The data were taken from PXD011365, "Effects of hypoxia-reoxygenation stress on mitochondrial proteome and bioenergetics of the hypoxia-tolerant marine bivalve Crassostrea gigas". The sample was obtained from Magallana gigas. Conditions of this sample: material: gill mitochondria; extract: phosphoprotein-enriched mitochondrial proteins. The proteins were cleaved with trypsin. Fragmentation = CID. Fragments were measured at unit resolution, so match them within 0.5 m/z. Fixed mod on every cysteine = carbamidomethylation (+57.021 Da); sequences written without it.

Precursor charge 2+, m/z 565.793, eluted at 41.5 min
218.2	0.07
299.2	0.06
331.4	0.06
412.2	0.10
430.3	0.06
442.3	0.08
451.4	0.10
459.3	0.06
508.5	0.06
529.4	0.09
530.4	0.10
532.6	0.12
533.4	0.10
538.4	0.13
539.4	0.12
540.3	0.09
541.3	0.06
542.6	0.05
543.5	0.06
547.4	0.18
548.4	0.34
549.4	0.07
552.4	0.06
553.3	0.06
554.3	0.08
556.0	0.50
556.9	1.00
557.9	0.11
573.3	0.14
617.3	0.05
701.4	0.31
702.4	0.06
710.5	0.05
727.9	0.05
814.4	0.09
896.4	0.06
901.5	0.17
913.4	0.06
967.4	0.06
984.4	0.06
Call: DNSLQNQIAK, high
Formula: C46H79N15O18; Theoretical neutral mass: 1129.5728 Da; Share of listed intensity explained: 51%; Cleavages seen: 9 of 9; Protein: RAP domain-containing protein (A0A8W8NFA8); Position in protein: 206-215; Residues whose order the peaks leave open: none
Identified fragments: 218.2 is y2 | 299.2 is b3-18 | 331.4 is y3 | 412.2 is b4-18 | 430.3 is b4 | 451.4 is y8^2 | 459.3 is y4 | 508.5 is y9^2 | 556.9 is prec-18^2 | 573.3 is y5 | 701.4 is y6 | 702.4 is y6 13C | 814.4 is y7 | 896.4 is b8-17 | 901.5 is y8 | 913.4 is b8 | 967.4 is b9-17 | 984.4 is b9